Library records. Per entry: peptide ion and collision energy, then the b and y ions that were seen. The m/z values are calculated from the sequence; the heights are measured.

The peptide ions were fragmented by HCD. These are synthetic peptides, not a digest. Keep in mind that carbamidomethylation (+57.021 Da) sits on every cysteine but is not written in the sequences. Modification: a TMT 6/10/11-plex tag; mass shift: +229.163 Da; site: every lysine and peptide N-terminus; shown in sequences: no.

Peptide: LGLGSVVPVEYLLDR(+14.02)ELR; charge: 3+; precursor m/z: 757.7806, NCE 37
- 175.12 = 49 y1
- 288.20 = 80 y2
- 294.18 = 100 y4++
- 343.25 = 31 b1
- 400.28 = 21 b2
- 417.25 = 6 y3
- 464.78 = 2 y7++
- 513.36 = 15 b3
- 546.31 = 27 y8++
- 570.38 = 13 b4
- 587.36 = 19 y4
- 610.84 = 2 y9++
- 657.41 = 55 b5
- 708.90 = 21 y11++
- 756.48 = 74 b6
- 807.96 = 4 y13++
- 851.48 = 4 y14++
- 855.55 = 65 b7
- 879.99 = 13 y15++
- 928.05 = 6 b15++
- 928.56 = 4 y7
- 936.53 = 6 y16++
- 965.04 = 25 y17++
- 992.57 = 22 b16++
- 1049.11 = 14 b17++
- 1051.67 = 3 b9
- 1091.62 = 3 y8
- 1180.71 = 7 b10
- 1416.78 = 6 y11
- 1684.97 = 6 b14

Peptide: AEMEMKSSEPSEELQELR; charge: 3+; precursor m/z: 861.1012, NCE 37
- 175.12 = 73 y1
- 288.20 = 89 y2
- 301.21 = 30 b1
- 417.25 = 7 y3
- 430.25 = 46 b2
- 545.30 = 8 y4
- 550.78 = 2 y9++
- 561.29 = 20 b3
- 589.82 = 30 b6++
- 633.34 = 22 b7++
- 658.39 = 33 y5
- 676.85 = 23 b8++
- 690.33 = 41 b4
- 741.37 = 100 b9++
- 787.43 = 21 y6
- 789.90 = 6 b10++
- 821.37 = 17 b5
- 833.42 = 11 b11++
- 880.97 = 10 y13++
- 897.94 = 27 b12++
- 916.47 = 6 y7
- 946.49 = 16 y14++
- 962.46 = 51 b13++
- 1003.51 = 9 y8
- 1011.01 = 5 y15++
- 1019.00 = 10 b14++
- 1076.53 = 11 y16++
- 1083.03 = 13 b15++
- 1100.56 = 74 y9
- 1141.05 = 7 y17++
- 1147.55 = 9 b16++
- 1204.09 = 15 b17++
- 1229.60 = 6 y10
- 1316.63 = 8 y11
- 1403.66 = 13 y12

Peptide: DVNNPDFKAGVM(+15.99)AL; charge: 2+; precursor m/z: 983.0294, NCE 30
- 345.20 = 47 b1
- 350.17 = 7 y3
- 444.27 = 33 b2
- 558.31 = 33 b3
- 672.35 = 67 b4
- 694.88 = 47 b8++
- 730.40 = 43 b9++
- 758.91 = 47 b10++
- 769.40 = 7 b5
- 808.45 = 100 b11++
- 881.96 = 40 b12++
- 884.43 = 63 b6
- 917.48 = 27 b13++
- 934.56 = 7 y7
- 1031.50 = 10 b7
- 1081.63 = 20 y8
- 1293.71 = 17 y10
- 1388.76 = 3 b8
- 1407.75 = 3 y11
- 1521.79 = 3 y12

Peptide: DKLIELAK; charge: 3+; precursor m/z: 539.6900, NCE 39
- 345.20 = 39 b1
- 351.73 = 41 b2++
- 376.28 = 48 y1
- 408.27 = 82 b3++
- 447.31 = 54 y2
- 464.82 = 57 b4++
- 529.34 = 100 b5++
- 560.40 = 42 y3
- 585.88 = 31 b6++
- 621.40 = 16 b7++
- 636.94 = 29 y7++
- 689.44 = 41 y4
- 702.46 = 5 b2
- 802.52 = 15 y5
- 815.54 = 6 b3
- 915.61 = 6 y6
- 928.62 = 3 b4
- 1057.67 = 8 b5
- 1170.75 = 3 b6
- 1241.79 = 2 b7

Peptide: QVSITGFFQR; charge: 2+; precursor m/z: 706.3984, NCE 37
- 175.12 = 64 y1
- 303.18 = 9 y2
- 358.23 = 100 b1
- 450.25 = 7 y3
- 457.30 = 38 b2
- 544.33 = 50 b3
- 597.31 = 4 y4
- 654.34 = 15 y5
- 657.41 = 26 b4
- 755.38 = 22 y6
- 758.46 = 24 b5
- 815.48 = 60 b6
- 868.47 = 12 y7
- 955.50 = 51 y8
- 962.55 = 44 b7
- 1054.57 = 52 y9
- 1109.62 = 11 b8

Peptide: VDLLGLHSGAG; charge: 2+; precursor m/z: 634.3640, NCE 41
- 147.08 = 4 y2
- 204.10 = 1 y3
- 291.13 = 1 y4
- 329.24 = 12 b1
- 428.19 = 9 y5
- 444.27 = 68 b2
- 489.30 = 6 b7++
- 532.82 = 3 b8++
- 557.35 = 43 b3
- 561.33 = 2 b9++
- 670.43 = 27 b4
- 727.46 = 100 b5
- 840.54 = 28 b6

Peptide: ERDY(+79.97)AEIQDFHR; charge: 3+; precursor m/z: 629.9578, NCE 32
- 175.12 = 93 y1
- 258.16 = 9 b2++
- 312.18 = 12 y2
- 315.67 = 36 b3++
- 351.67 = 8 y5++
- 359.21 = 4 b1
- 408.21 = 5 y6++
- 437.19 = 12 b4++
- 459.25 = 100 y3
- 472.71 = 13 b5++
- 537.23 = 61 b6++
- 574.27 = 24 y4
- 593.77 = 28 b7++
- 657.80 = 17 b8++
- 702.33 = 29 y5
- 715.31 = 94 b9++
- 788.85 = 6 b10++
- 815.42 = 17 y6
- 857.38 = 10 b11++
- 944.46 = 6 y7
- 1015.50 = 4 y8
- 1073.45 = 8 b6
- 1186.53 = 3 b7

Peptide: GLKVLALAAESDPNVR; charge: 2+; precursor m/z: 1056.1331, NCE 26
- 175.12 = 4 y1
- 400.28 = 1 b2
- 485.28 = 100 y4
- 687.34 = 5 y6
- 757.53 = 2 b3
- 814.00 = 2 b12++
- 887.42 = 1 y8
- 913.04 = 1 y15++
- 958.46 = 2 y9
- 1040.72 = 2 b6
- 1071.54 = 2 y10
- 1142.58 = 1 y11
- 1153.81 = 2 b7
- 1224.84 = 1 b8
- 1255.66 = 2 y12
- 1424.92 = 2 b10
- 1626.98 = 10 b12